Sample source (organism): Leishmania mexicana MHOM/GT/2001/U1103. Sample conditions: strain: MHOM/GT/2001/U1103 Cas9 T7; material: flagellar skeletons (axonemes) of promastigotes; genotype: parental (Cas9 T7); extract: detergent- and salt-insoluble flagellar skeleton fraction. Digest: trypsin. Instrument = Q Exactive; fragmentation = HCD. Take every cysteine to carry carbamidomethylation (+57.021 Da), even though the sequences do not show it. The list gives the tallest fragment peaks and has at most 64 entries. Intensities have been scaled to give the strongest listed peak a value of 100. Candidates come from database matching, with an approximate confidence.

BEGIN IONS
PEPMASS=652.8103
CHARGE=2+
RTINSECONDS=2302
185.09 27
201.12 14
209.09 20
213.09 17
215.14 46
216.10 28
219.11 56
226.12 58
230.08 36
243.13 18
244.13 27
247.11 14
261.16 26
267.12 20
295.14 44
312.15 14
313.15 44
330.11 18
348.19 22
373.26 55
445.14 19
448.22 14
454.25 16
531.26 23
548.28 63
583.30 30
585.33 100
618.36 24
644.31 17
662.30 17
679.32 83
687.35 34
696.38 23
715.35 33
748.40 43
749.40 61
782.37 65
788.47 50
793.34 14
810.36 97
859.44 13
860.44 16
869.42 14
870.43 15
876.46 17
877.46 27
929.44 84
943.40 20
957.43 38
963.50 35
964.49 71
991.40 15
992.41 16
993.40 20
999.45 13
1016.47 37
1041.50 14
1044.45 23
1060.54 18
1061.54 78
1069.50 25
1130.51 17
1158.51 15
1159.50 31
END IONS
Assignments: y2-NH3 at 244.13 | y2 at 261.16 | y3 at 348.19 | b4-NH3 at 531.26 | b4 at 548.28 | b5-NH3 at 662.30 | b5 at 679.32 | a6 at 782.37 | b6-NH3 at 793.34 | b6 at 810.36 | a7 at 929.44 | b7 at 957.43 | a8 at 1016.47 | b8 at 1044.45 | y9-H2O at 1130.51 | b9 at 1158.51
Likeliest peptide: RVYEMMFSNK, probability 99%
Chemical formula: C57H89N15O16S2; Backbone bonds with an ion: 6 of 9; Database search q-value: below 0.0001; Protein: Mitochondrial processing peptidase alpha subunit,putative (LMXM_13_0870, E9APB1); Protein positions: 499-508
Probably co-isolated: LEPSQYPDVVR (2+, m/z 651.84): b2 at 243.13 | y3 at 373.26 | y5 at 585.33 | y6 at 748.40 | y7 at 876.46 | y9 at 1060.54